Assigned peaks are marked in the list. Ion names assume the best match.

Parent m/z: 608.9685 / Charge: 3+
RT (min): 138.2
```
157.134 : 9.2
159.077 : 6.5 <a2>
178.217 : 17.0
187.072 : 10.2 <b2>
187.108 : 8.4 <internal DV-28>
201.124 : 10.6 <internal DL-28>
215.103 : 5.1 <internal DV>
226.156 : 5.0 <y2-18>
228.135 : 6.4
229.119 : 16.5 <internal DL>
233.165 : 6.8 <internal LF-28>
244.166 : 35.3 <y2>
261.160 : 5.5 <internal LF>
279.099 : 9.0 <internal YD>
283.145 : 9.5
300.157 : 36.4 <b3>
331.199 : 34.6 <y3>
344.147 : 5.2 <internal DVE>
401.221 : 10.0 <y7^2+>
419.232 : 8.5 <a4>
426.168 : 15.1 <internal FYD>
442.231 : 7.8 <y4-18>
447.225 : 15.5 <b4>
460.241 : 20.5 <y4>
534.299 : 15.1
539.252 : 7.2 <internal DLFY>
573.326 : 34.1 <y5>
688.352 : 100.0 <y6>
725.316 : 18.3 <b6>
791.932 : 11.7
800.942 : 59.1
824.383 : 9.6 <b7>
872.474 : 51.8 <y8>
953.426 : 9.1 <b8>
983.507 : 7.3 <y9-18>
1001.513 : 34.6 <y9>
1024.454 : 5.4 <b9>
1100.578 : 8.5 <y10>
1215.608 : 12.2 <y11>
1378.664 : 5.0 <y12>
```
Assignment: ADLFYDVEALDLESPK (almost certain, 99%)
Modifications: none
Elemental formula: C83H125N17O29
Matched intensity: 82%
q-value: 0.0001
Neutral mass: 1823.884 Da
Order not fixed by the main ion series: A1-D2, P15-K16

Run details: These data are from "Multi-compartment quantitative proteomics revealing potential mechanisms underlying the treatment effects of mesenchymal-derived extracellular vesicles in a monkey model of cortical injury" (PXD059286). Origin (species): Macaca mulatta. Recorded for this sample: material: depleted plasma; health: cortical injury of primary motor cortex; time: 14 days after injury (before second infusion). The protease here was trypsin. Instrument: Orbitrap Fusion Lumos; fragmentation: HCD.